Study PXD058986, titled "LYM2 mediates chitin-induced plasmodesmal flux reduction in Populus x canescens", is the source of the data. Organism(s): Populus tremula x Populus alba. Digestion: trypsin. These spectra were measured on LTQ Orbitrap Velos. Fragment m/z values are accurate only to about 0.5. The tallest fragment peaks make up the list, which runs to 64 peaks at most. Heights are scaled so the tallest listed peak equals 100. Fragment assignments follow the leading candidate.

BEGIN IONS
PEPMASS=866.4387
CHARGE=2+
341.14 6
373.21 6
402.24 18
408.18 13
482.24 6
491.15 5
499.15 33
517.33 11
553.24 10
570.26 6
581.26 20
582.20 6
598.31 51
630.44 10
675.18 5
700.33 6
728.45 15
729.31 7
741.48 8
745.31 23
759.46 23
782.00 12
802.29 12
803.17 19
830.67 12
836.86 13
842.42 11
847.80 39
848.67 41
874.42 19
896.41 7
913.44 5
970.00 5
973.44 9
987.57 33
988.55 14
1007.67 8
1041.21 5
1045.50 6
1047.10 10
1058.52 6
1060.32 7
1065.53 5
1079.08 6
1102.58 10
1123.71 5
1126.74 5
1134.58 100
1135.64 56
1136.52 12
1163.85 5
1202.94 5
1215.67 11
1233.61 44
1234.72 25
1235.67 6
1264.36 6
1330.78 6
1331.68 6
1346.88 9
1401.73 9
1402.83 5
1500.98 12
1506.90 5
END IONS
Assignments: 402.24 [y4+] | 482.24 [b4-NH3+] | 499.15 [b4+] | 517.33 [y5+] | 570.26 [a5+] | 598.31 [b5+] | 630.44 [y6+] | 741.48 [y7-H2O+] | 745.31 [b6+] | 759.46 [y7+] | 802.29 [y14++] | 874.42 [y8+] | 973.44 [b8+] | 987.57 [y9+] | 988.55 [y9+ iso1] | 1102.58 [b9+] | 1134.58 [y10+] | 1135.64 [y10+ iso1] | 1215.67 [b10+] | 1233.61 [y11+] | 1234.72 [y11+ iso1] | 1330.78 [b11+] | 1331.68 [b11+ iso1] | 1346.88 [y12+] | 1401.73 [b12+] | 1402.83 [b12+ iso1] | 1500.98 [b13+] | 1506.90 [y13+]
Leading candidate: [Carbamidomethyl]-APC[Carbamidomethyl]IVFIDEIDAVGR (prob. 0.65)
Measured neutral mass: 1730.863 Da